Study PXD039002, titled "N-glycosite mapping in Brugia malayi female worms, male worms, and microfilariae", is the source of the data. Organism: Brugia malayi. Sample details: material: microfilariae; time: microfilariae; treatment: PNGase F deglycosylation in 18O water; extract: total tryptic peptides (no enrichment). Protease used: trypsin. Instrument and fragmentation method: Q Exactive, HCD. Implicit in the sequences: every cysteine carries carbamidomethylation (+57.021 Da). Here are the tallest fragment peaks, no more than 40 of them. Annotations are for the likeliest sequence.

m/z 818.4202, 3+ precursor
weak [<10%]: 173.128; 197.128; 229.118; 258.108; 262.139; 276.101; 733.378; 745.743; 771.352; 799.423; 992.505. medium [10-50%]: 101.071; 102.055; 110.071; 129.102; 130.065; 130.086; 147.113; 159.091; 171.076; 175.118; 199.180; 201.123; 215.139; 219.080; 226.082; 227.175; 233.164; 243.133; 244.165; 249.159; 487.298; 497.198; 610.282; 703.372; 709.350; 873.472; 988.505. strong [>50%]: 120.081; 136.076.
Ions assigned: y1+ (175.118); y4+ (487.298); y6+ (703.372); y8+ (873.472); y9+ (988.505); b4+ (497.198); b5+ (610.282); b6+ (709.350); b13++ (733.378); y7-NH3+ (799.423); b9-H2O+ (992.505); Imm-Q (101.071); Imm-E (102.055); Imm-H (110.071)
Proposed sequence: (ac)-TSEHIVSTILENVDGITDLAQR - 90%
PTMs: acetylation on the N-terminus
Molecular formula: C104H173N29O39
Error: -2.4 ppm
Bonds covered: 8 of 21
Source protein: protein-serine/threonine phosphatase (bma-pph-5, A0A0I9N687)
Residues: 2-23
Protein's organism: Brugia malayi
Observed mass: 2452.239 Da
Order not fixed by the main ion series: T1-H4, S7-V13, G15-I16, T17-D18, L19-Q21